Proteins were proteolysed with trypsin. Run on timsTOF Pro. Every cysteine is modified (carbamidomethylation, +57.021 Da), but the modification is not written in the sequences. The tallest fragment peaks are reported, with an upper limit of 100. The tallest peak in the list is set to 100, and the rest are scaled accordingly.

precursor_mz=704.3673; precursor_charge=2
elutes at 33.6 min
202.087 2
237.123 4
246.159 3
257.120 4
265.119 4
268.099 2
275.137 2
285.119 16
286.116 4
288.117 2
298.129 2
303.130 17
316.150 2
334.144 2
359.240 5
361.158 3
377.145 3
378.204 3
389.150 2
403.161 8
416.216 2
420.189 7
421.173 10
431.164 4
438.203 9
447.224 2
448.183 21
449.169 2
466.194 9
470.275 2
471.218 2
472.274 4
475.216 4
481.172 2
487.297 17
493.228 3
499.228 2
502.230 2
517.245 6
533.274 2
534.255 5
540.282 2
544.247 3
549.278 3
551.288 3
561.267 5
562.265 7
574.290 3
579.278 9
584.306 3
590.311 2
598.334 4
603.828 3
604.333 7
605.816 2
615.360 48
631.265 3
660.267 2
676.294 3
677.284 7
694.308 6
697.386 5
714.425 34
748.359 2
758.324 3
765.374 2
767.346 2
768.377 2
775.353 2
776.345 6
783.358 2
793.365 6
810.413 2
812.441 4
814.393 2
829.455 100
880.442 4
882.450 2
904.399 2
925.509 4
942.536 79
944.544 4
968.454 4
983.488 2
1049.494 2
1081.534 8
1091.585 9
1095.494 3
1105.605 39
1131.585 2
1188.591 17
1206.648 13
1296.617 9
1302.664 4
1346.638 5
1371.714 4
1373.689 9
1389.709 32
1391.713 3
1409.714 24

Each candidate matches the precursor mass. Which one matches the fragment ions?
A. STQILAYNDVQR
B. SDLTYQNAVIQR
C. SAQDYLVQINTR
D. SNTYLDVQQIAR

Chosen: D (SNTYLDVQQIAR). The counts of b and y ions that match are 1 for A, 1 for B, 0 for C and 16 for D.

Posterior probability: 0.99
Peak annotations: 237.12 is internal TY-CO, 246.16 is y2, 265.12 is internal TY, 275.14 is a3, 285.12 is b3-H2O, 303.13 is b3, 359.24 is y3, 378.20 is internal TYL, 448.18 is b4-H2O, 449.17 is b4-NH3, 466.19 is b4, 470.28 is y4-NH3, 471.22 is internal DVQQ, 487.30 is y4, 493.23 is internal TYLD, 561.27 is b5-H2O, 579.28 is b5, 598.33 is y5-NH3, 603.83 is y10^2+, 615.36 is y5, 676.29 is b6-H2O, 677.28 is b6-NH3, 694.31 is b6, 714.43 is y6, 765.37 is a7, 775.35 is b7-H2O, 776.35 is b7-NH3, 793.37 is b7, 829.46 is y7, 904.40 is b8-NH3, 925.51 is y8-NH3, 942.54 is y8, 1049.49 is b9, 1105.61 is y9, 1206.65 is y10